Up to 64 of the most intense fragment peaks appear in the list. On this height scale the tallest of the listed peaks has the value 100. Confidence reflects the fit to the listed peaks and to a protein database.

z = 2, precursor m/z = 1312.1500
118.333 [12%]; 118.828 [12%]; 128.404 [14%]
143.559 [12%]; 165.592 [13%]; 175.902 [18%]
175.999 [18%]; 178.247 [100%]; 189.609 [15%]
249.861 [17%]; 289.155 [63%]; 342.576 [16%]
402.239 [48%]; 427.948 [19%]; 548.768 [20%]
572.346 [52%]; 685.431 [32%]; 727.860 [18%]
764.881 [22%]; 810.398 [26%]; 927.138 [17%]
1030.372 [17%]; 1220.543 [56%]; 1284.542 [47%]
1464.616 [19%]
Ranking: {"[Acetyl]-VFILGIGSTAGAPIPM[Oxidation]DDGSYLQDK": 0.40, "none of these": 0.60}
Observed mass: 2622.285 Da
What each peak is: b2+ at 289.155; y11-CH4SO+ at 1220.543; b5+ at 572.346; b3+ at 402.239; y11+ at 1284.542; b6+ at 685.431; y7+ at 810.398

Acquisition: In terms of species, the sample is from Prevotella intermedia ATCC 25611 = DSM 20706. The enzyme used for digestion was trypsin. Mass spectrometer used: Orbitrap Fusion Lumos.